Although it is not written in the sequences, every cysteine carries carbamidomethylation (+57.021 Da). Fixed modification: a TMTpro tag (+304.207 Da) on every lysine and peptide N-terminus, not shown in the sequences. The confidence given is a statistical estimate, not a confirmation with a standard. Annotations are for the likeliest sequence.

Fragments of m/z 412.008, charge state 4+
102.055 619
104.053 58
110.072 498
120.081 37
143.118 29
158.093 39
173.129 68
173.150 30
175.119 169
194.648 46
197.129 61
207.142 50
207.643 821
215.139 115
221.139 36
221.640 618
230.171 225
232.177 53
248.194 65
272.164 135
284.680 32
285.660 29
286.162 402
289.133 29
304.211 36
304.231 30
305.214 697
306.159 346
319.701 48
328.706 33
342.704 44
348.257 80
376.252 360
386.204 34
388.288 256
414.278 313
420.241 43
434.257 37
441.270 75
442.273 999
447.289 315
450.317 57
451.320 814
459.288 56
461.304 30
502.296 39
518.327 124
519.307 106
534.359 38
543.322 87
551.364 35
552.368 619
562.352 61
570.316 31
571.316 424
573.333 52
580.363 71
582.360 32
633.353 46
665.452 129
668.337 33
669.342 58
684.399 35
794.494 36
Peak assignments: 451.320 [y_1 +K]; 580.363 [y_2 +E]; 376.252 [b_1 +A]; 447.289 [b_2 +A]; 518.327 [b_3 +A]; 633.353 [b_4 +D]; 562.352 [y_2-H2O]; 348.257 [a_1]; 102.055 [Imm-E]; 305.214 [intact tag]
Ranked matches:
1. AAADKEK: confident
Modified residues: only the fixed ones | Formula: C54[13C]21H128N12[15N]6O21 | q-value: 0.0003 | Residues the ladder does not order: none

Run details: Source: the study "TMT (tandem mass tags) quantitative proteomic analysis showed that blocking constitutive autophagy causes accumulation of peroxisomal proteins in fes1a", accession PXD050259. Species: Arabidopsis thaliana. Sample details: material: seedlings; medium: MS solid medium. The proteins had been digested by trypsin. MS2 spectra: HCD, acquired on Q Exactive HF.